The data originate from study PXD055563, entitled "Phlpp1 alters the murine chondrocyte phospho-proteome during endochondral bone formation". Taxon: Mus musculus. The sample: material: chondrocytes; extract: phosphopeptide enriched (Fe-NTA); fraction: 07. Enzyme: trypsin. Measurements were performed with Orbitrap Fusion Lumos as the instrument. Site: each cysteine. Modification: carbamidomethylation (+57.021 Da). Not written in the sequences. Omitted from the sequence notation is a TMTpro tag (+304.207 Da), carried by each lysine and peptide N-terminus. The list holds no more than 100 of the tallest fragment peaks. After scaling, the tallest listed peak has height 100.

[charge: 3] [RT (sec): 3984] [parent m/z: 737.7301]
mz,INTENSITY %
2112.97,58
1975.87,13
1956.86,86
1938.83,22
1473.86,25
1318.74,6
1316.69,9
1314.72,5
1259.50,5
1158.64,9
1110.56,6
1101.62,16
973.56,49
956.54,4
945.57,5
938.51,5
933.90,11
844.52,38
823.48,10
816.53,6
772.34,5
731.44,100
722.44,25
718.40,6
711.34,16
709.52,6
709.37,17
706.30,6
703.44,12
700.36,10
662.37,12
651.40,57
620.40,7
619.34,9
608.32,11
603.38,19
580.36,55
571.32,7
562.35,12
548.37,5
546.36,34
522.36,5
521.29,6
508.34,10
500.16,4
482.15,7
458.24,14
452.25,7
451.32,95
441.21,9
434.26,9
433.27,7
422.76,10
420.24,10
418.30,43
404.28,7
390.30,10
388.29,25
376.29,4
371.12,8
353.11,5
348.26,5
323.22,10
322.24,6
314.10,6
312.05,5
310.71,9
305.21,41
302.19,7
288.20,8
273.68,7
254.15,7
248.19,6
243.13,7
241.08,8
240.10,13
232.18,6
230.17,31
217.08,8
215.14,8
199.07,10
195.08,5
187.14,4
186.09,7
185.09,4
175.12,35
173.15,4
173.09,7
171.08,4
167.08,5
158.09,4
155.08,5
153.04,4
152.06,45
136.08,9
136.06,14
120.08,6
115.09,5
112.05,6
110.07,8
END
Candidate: LQGQLEQGDDTAAEK
Assignment confidence: high, 99%
Mods: only the fixed ones; Formula: C81[13C]14H157N21[15N]4O34; Cleavages seen: 14 of 14; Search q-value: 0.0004; Observed mass: 2210.168 Da
Marked peaks:
451.32  y1
580.36  y2
651.40  y3
722.44  y4
823.48  y5
938.51  y6
1110.56  y8
418.30  b1
546.36  b2
603.38  b3
731.44  b4
844.52  b5
973.56  b6
1101.62  b7
1158.64  b8
562.35  y2-H2O
956.54  b6-NH3
390.30  a1
703.44  a4
816.53  a5
945.57  a6
305.21  whole tag